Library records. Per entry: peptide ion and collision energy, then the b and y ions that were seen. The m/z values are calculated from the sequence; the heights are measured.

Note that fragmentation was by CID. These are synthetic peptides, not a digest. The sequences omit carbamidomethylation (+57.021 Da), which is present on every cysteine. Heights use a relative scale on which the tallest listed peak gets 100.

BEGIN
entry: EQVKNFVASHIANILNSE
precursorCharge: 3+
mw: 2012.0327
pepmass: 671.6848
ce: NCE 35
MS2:
- 235.092   8% [y2]
- 349.135   8% [y3]
- 462.219   13% [y4]
- 549.283   1% [y10(2+)]
- 570.793   1% [b10(2+)]
- 575.304   3% [y5]
- 627.336   5% [b11(2+)]
- 689.346   2% [y6]
- 719.875   8% [b13(2+)]
- 760.384   2% [y7]
- 776.418   44% [b14(2+)]
- 832.960   71% [b15(2+)]
- 889.981   100% [b16(2+)]
- 916.489   2% [b8]
- 933.497   34% [b17(2+)]
END

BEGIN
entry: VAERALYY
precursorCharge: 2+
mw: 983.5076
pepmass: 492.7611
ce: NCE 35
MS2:
- 171.113   4% [b2]
- 182.081   46% [y1]
- 300.155   1% [b3]
- 345.145   71% [y2]
- 402.224   17% [b7(2+)]
- 456.257   5% [b4]
- 458.229   3% [y3]
- 527.294   7% [b5]
- 529.266   1% [y4]
- 640.378   87% [b6]
- 685.367   3% [y5]
- 803.441   100% [b7]
- 814.409   18% [y6]
- 885.446   4% [y7]
END

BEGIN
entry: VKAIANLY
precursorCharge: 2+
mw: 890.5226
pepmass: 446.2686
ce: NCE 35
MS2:
- 182.081   58% [y1]
- 228.171   19% [b2]
- 295.165   34% [y2]
- 299.208   14% [b3]
- 355.732   18% [b7(2+)]
- 409.208   14% [y3]
- 412.292   57% [b4]
- 480.245   46% [y4]
- 483.329   26% [b5]
- 593.329   3% [y5]
- 597.372   23% [b6]
- 664.366   20% [y6]
- 710.456   100% [b7]
- 792.461   4% [y7]
END